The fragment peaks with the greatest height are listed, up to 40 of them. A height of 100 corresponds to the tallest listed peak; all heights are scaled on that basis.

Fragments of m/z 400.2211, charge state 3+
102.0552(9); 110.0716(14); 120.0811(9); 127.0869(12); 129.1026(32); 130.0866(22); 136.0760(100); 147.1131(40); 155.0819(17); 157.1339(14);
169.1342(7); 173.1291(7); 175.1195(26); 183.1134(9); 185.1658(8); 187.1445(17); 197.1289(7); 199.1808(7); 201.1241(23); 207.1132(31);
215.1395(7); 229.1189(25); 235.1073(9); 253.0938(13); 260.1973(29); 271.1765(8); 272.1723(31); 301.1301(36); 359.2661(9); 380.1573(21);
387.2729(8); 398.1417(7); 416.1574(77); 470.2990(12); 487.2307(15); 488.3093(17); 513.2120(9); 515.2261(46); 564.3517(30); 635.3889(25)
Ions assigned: 102.0552 E immonium, 110.0716 H immonium, 129.1026 y1-H2O, 130.0866 y1-NH3, 136.0760 Y immonium, 147.1131 y1, 169.1342 VP-CO internal, 197.1289 VP internal, 201.1241 VE-CO internal, 229.1189 VE internal, 253.0938 HD internal, 260.1973 y2, 301.1301 b2, 359.2661 y3, 416.1574 b3, 470.2990 y4-H2O, 487.2307 a4, 488.3093 y4, 515.2261 b4
Proposed sequence: YHDVPVEVLK
Confidence in the match: 0.99
Alternative assignments: none
Elemental formula: C56H87N13O16; Theoretical neutral mass: 1197.6394 Da; Precursor mass error: +1.7 ppm; Explained intensity: 63%; Observed mass: 1197.641 Da; Residues whose order the peaks leave open: Y1-H2, P5-V6

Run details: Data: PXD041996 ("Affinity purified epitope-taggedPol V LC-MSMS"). Material from Arabidopsis thaliana was analysed. Anti-FLAG affinity purification of Pol V from T87 cells, anion exchange, filter-aided urea/IAA processing, trypsin digestion; C18 nanoLC 60 min gradient, Q Exactive data-dependent top 10 HCD. Conditions of this sample: strain: T87 cell line; material: cultured cells; genotype: stably expressing 3xFLAG-10xHis-NRPE1 and GFP; extract: anti-FLAG affinity purified Pol V complex; medium: JPL3 medium. The protein sample was treated with trypsin for digestion. Instrument = Q Exactive; fragmentation = HCD.